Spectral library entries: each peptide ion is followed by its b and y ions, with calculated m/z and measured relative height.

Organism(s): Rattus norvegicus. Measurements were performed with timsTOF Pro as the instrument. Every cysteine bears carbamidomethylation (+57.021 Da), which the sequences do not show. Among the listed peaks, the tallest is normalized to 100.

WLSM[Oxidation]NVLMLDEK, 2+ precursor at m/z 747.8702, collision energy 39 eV
[
productMz: 300.171 | intensity: 62 | id: b2;
productMz: 391.182 | intensity: 100 | id: y3;
productMz: 504.266 | intensity: 48 | id: y4;
productMz: 635.307 | intensity: 64 | id: y5;
productMz: 648.281 | intensity: 22 | id: b5;
productMz: 747.349 | intensity: 48 | id: b6;
productMz: 748.391 | intensity: 44 | id: y6;
productMz: 847.459 | intensity: 42 | id: y7;
productMz: 860.433 | intensity: 50 | id: b7;
productMz: 961.502 | intensity: 65 | id: y8;
productMz: 1104.558 | intensity: 38 | id: b9;
productMz: 1108.538 | intensity: 49 | id: y9;
productMz: 1195.570 | intensity: 63 | id: y10
]

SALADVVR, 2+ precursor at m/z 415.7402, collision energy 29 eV
[
productMz: 373.256 | intensity: 74 | id: y3;
productMz: 488.283 | intensity: 100 | id: y4;
productMz: 559.320 | intensity: 27 | id: y5;
productMz: 656.361 | intensity: 98 | id: b7;
productMz: 672.404 | intensity: 81 | id: y6
]

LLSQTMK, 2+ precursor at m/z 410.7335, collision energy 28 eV
[
productMz: 278.153 | intensity: 38 | id: y2;
productMz: 379.201 | intensity: 58 | id: y3;
productMz: 507.260 | intensity: 36 | id: y4;
productMz: 594.292 | intensity: 100 | id: y5;
productMz: 707.376 | intensity: 52 | id: y6
]

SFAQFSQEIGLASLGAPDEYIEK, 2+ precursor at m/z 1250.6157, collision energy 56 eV
[
productMz: 235.108 | intensity: 80 | id: b2;
productMz: 276.155 | intensity: 9 | id: y2;
productMz: 389.239 | intensity: 51 | id: y3;
productMz: 552.303 | intensity: 88 | id: y4;
productMz: 581.272 | intensity: 42 | id: b5;
productMz: 668.304 | intensity: 58 | id: b6;
productMz: 796.362 | intensity: 100 | id: b7;
productMz: 796.372 | intensity: 58 | id: y6;
productMz: 893.425 | intensity: 85 | id: y7;
productMz: 925.405 | intensity: 75 | id: b8;
productMz: 964.462 | intensity: 50 | id: y8;
productMz: 1021.484 | intensity: 92 | id: y9;
productMz: 1038.489 | intensity: 42 | id: b9;
productMz: 1095.510 | intensity: 59 | id: b10;
productMz: 1134.568 | intensity: 58 | id: y10;
productMz: 1208.595 | intensity: 44 | id: b11;
productMz: 1221.600 | intensity: 9 | id: y11;
productMz: 1279.632 | intensity: 41 | id: b12;
productMz: 1292.637 | intensity: 9 | id: y12;
productMz: 1462.742 | intensity: 35 | id: y14;
productMz: 1607.806 | intensity: 18 | id: b16
]

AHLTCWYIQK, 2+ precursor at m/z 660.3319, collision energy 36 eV
[
productMz: 209.103 | intensity: 88 | id: b2;
productMz: 275.171 | intensity: 100 | id: y2;
productMz: 388.255 | intensity: 28 | id: y3;
productMz: 423.235 | intensity: 80 | id: b4;
productMz: 551.319 | intensity: 74 | id: y4;
productMz: 583.266 | intensity: 66 | id: b5;
productMz: 737.398 | intensity: 74 | id: y5;
productMz: 769.345 | intensity: 85 | id: b6;
productMz: 897.429 | intensity: 24 | id: y6;
productMz: 932.408 | intensity: 85 | id: b7;
productMz: 998.476 | intensity: 26 | id: y7;
productMz: 1045.492 | intensity: 33 | id: b8;
productMz: 1111.560 | intensity: 57 | id: y8;
productMz: 1173.551 | intensity: 56 | id: b9
]

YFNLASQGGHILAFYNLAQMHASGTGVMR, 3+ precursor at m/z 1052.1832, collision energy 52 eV
[
productMz: 425.182 | intensity: 100 | id: b3;
productMz: 538.266 | intensity: 75 | id: b4;
productMz: 609.303 | intensity: 51 | id: b5;
productMz: 623.295 | intensity: 65 | id: y12²⁺;
productMz: 778.388 | intensity: 58 | id: y8;
productMz: 915.447 | intensity: 17 | id: y9;
productMz: 938.437 | intensity: 55 | id: b9;
productMz: 1055.031 | intensity: 71 | id: b19²⁺;
productMz: 1230.107 | intensity: 48 | id: y23²⁺;
productMz: 1245.583 | intensity: 68 | id: y12;
productMz: 1273.623 | intensity: 43 | id: y24²⁺
]

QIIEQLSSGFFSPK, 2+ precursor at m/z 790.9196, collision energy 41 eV
[
productMz: 331.198 | intensity: 100 | id: y3;
productMz: 355.234 | intensity: 75 | id: b3;
productMz: 484.277 | intensity: 61 | id: b4;
productMz: 682.356 | intensity: 81 | id: y6;
productMz: 725.419 | intensity: 24 | id: b6;
productMz: 769.388 | intensity: 86 | id: y7;
productMz: 856.420 | intensity: 54 | id: y8;
productMz: 969.504 | intensity: 36 | id: y9;
productMz: 1097.563 | intensity: 53 | id: y10;
productMz: 1103.573 | intensity: 72 | id: b10;
productMz: 1226.605 | intensity: 26 | id: y11;
productMz: 1339.689 | intensity: 24 | id: y12
]

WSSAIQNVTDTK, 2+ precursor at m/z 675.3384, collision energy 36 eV
[
productMz: 361.151 | intensity: 78 | id: b3;
productMz: 363.187 | intensity: 48 | id: y3;
productMz: 432.188 | intensity: 67 | id: b4;
productMz: 464.235 | intensity: 59 | id: y4;
productMz: 563.304 | intensity: 77 | id: y5;
productMz: 677.346 | intensity: 55 | id: y6;
productMz: 805.405 | intensity: 65 | id: y7;
productMz: 918.489 | intensity: 100 | id: y8;
productMz: 987.489 | intensity: 27 | id: b9;
productMz: 989.526 | intensity: 48 | id: y9;
productMz: 1076.558 | intensity: 44 | id: y10;
productMz: 1163.590 | intensity: 70 | id: y11;
productMz: 1203.564 | intensity: 40 | id: b11
]

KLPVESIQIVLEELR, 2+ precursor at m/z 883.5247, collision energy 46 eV
[
productMz: 242.186 | intensity: 79 | id: b2;
productMz: 288.203 | intensity: 73 | id: y2;
productMz: 417.246 | intensity: 65 | id: y3;
productMz: 438.307 | intensity: 61 | id: b4;
productMz: 546.288 | intensity: 66 | id: y4;
productMz: 567.350 | intensity: 62 | id: b5;
productMz: 654.382 | intensity: 55 | id: b6;
productMz: 659.372 | intensity: 100 | id: y5;
productMz: 758.441 | intensity: 98 | id: y6;
productMz: 767.466 | intensity: 80 | id: b7;
productMz: 871.525 | intensity: 71 | id: y7;
productMz: 895.525 | intensity: 94 | id: b8;
productMz: 999.583 | intensity: 90 | id: y8;
productMz: 1008.609 | intensity: 51 | id: b9;
productMz: 1107.677 | intensity: 25 | id: b10;
productMz: 1112.667 | intensity: 92 | id: y9;
productMz: 1199.699 | intensity: 45 | id: y10;
productMz: 1220.761 | intensity: 67 | id: b11;
productMz: 1328.742 | intensity: 55 | id: y11;
productMz: 1427.810 | intensity: 64 | id: y12;
productMz: 1478.846 | intensity: 35 | id: b13;
productMz: 1524.863 | intensity: 37 | id: y13;
productMz: 1591.931 | intensity: 37 | id: b14;
productMz: 1637.947 | intensity: 58 | id: y14
]

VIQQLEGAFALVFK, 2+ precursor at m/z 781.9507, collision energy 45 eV
[
productMz: 393.250 | intensity: 42 | id: y3;
productMz: 469.277 | intensity: 100 | id: b4;
productMz: 506.334 | intensity: 73 | id: y4;
productMz: 577.371 | intensity: 47 | id: y5;
productMz: 582.361 | intensity: 41 | id: b5;
productMz: 724.439 | intensity: 20 | id: y6;
productMz: 795.476 | intensity: 67 | id: y7;
productMz: 839.462 | intensity: 48 | id: b8;
productMz: 852.498 | intensity: 100 | id: y8;
productMz: 981.540 | intensity: 55 | id: y9;
productMz: 1094.625 | intensity: 34 | id: y10;
productMz: 1222.683 | intensity: 27 | id: y11
]